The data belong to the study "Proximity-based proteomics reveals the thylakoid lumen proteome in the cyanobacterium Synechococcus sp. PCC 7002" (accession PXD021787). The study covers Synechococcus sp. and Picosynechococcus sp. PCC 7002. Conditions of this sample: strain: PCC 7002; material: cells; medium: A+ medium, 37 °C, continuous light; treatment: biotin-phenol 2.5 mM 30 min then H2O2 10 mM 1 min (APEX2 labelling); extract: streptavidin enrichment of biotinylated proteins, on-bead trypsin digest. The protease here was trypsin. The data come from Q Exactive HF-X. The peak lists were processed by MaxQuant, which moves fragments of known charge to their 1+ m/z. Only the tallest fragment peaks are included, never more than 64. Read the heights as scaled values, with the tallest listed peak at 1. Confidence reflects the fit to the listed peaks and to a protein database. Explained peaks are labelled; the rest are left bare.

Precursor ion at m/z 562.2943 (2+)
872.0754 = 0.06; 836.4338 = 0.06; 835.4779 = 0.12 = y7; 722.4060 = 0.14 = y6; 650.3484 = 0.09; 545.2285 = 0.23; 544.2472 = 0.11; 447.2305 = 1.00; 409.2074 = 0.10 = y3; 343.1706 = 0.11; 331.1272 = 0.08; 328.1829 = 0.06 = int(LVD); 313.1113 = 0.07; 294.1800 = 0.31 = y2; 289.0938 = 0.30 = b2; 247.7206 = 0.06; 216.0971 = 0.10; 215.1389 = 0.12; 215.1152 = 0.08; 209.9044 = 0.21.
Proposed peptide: C[Carbamidomethyl]QITLVDFK
P(correct): 0.99
Elemental formula: C50H82N12O15S
Theoretical neutral mass: 1122.5743 Da
Mass error: -0.3 ppm
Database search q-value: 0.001
Order not shown by the fragments: C1-Q2, T4-V6, F8-K9